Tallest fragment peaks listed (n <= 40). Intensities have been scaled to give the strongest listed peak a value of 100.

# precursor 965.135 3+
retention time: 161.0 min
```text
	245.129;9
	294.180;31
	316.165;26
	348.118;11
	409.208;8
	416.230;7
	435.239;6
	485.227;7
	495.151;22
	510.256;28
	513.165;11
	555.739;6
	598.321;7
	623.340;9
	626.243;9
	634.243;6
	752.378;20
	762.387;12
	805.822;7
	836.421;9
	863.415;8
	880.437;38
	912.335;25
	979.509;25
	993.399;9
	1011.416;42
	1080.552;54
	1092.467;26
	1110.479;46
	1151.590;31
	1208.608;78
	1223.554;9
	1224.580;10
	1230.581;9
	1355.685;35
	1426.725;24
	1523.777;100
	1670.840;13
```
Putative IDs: {"DYSM(+15.99)IGGGDVVIFPAFGATVQELTDFK": 0.99}
PTMs: oxidation on M4
Bonds covered: 19 of 26
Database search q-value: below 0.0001
Observed mass: 2892.383 Da
Stretches of unproven order: D1-M4, G6-D9, F26-K27
Explained peaks: FP internal at 245.129 | y2 at 294.180 | FPA internal at 316.165 | b3-H2O at 348.118 | y3 at 409.208 | b4-H2O at 495.151 | y4 at 510.256 | b4 at 513.165 | y5 at 623.340 | b5 at 626.243 | y6 at 752.378 | y14++ at 762.387 | y7-NH3 at 863.415 | y7 at 880.437 | b9 at 912.335 | y8 at 979.509 | b10-H2O at 993.399 | b10 at 1011.416 | y9 at 1080.552 | b11-H2O at 1092.467 | b11 at 1110.479 | y10 at 1151.590 | y11 at 1208.608 | b12 at 1223.554 | y12 at 1355.685 | y13 at 1426.725 | y14 at 1523.777 | y15 at 1670.840

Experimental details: Derived from Chlamydomonas reinhardtii. Experimental condition: material: soluble secretome of mating gametes; extract: SDS-PAGE gel slice, tryptic digest. The digesting enzyme was trypsin. Instrument used: Orbitrap Fusion.